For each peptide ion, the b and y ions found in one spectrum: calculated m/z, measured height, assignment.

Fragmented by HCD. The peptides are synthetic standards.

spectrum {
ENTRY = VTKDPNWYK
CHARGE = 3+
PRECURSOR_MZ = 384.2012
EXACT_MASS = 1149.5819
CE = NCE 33
m/z	int	label
147.113	28	y1
201.123	5	b2
222.626	2	b4++
310.176	30	y2
354.179	4	y5++
444.245	11	b4
475.740	8	y7++
496.255	32	y3
526.264	3	y8++
541.298	1	b5
610.298	13	y4
655.341	2	b6
707.351	100	y5
822.378	37	y6
950.473	2	y7
}

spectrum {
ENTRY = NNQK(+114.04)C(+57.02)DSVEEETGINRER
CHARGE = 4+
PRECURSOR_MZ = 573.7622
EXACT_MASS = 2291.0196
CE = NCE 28
m/z	int	label
175.119	2	y1
229.093	4	b2
300.148	1	b4++
357.152	4	b3
372.709	4	y6++
423.233	8	y7++
437.677	1	b6++
444.557	3	y11+++
481.193	2	b7++
487.754	11	y8++
530.727	1	b8++
552.276	29	y9++
565.253	7	y14+++
599.290	2	b4
616.797	100	y10++
645.966	14	y15+++
666.331	29	y11++
688.652	3	y16+++
709.847	24	y12++
726.666	4	y17+++
767.361	18	y13++
847.376	13	y14++
961.379	2	b7
968.445	2	y15++
1060.448	1	b8
}

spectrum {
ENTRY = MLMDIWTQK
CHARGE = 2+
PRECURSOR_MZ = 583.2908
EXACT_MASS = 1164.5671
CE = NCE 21
m/z	int	label
147.113	5	y1
245.132	57	b2
275.171	4	y2
376.172	7	b3
376.219	8	y3
461.229	13	y7++
491.199	8	b4
517.771	8	y8++
562.298	18	y4
604.283	6	b5
675.382	11	y5
790.409	27	y6
891.410	2	b7
921.450	100	y7
1034.534	15	y8
}

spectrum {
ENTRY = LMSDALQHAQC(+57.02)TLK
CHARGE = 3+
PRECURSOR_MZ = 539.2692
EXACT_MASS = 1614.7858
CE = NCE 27
m/z	int	label
147.113	3	y1
245.132	7	b2
260.197	1	y2
429.219	2	y7++
484.237	1	b9++
493.248	2	y8++
521.275	2	y4
549.790	3	y9++
585.308	11	y10++
642.822	7	y11++
649.334	2	y5
686.338	100	y12++
720.371	6	y6
751.858	29	y13++
857.430	9	y7
985.488	3	y8
}